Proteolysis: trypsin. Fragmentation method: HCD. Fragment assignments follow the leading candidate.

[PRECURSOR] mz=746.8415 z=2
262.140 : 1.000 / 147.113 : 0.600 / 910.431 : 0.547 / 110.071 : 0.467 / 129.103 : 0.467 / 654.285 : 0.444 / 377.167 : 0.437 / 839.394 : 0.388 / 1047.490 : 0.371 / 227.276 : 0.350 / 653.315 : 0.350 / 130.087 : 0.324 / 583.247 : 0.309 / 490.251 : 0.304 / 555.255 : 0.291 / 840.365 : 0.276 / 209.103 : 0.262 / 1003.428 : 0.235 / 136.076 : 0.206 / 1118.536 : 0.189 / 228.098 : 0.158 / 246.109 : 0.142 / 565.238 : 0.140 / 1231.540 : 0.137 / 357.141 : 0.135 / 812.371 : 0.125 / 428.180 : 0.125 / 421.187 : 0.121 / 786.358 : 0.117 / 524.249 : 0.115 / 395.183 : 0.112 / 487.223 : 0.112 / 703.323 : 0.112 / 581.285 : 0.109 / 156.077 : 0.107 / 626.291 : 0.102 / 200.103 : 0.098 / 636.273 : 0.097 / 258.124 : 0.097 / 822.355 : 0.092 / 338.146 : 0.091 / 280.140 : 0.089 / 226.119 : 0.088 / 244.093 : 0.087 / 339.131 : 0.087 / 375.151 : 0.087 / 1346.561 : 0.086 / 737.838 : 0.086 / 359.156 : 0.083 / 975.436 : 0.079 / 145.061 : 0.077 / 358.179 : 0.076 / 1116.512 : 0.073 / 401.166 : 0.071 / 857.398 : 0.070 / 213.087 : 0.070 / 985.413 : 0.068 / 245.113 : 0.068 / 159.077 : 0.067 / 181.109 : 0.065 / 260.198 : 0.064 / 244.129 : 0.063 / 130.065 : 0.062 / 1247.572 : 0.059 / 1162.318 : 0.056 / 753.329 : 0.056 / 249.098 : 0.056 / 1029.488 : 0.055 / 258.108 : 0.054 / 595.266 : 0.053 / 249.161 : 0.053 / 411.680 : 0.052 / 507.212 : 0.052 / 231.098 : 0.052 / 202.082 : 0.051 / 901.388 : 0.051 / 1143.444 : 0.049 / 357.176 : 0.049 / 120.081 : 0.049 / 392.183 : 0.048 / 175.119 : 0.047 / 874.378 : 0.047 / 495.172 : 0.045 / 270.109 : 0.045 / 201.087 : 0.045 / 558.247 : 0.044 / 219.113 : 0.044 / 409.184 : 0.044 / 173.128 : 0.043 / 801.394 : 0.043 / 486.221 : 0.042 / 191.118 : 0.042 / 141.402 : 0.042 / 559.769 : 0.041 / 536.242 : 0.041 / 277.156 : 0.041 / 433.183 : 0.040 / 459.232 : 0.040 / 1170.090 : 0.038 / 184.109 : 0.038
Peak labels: 147.11 (y1), 262.14 (y2), 377.17 (y3), 490.25 (y4), 653.32 (y5), 839.39 (y6), 910.43 (y7), 1047.49 (y8), 524.25 (y8^2+), 1118.54 (y9), 559.77 (y9^2+), 1247.57 (y10), 703.32 (y12^2+), 145.06 (b2), 246.11 (b3), 375.15 (b4), 583.25 (b6), 654.29 (b7), 840.37 (b8), 1003.43 (b9), 1116.51 (b10), 1231.54 (b11), 1346.56 (b12), 129.10 (y1-18), 130.09 (y1-17), 244.13 (y2-18), 245.11 (y2-17), 359.16 (y3-18), 1029.49 (y8-18), 228.10 (b3-18), 357.14 (b4-18), 428.18 (b5-18), 565.24 (b6-18), 636.27 (b7-18), 822.36 (b8-18), 411.68 (b8-18^2+), 985.41 (b9-18), 555.26 (a6), 626.29 (a7), 812.37 (a8), 975.44 (a9), 737.84 (precursor-18^2+), 159.08 (int. GT), 181.11 (int. AH-28), 201.09 (int. EA), 209.10 (int. AH), 213.09 (int. TE-18), 231.10 (int. TE), 249.16 (int. YL-28), 258.12 (int. AW), 277.16 (int. YL), 280.14 (int. AHA), 338.15 (int. EAH), 392.18 (int. YLD), 395.18 (int. HAW), 409.18 (int. EAHA), 421.19 (int. AWY), 507.21 (int. YLDD), 558.25 (int. HAWY), 110.07 (Imm-H), 136.08 (Imm-Y)
Proposed sequence: SGTEAHAWYLDDK - 99%
Modifications: none; Chemical formula: C66H93N17O23; Theoretical neutral mass: 1491.6630 Da; Precursor error: +3.6 ppm; Cleavages seen: 12 of 12; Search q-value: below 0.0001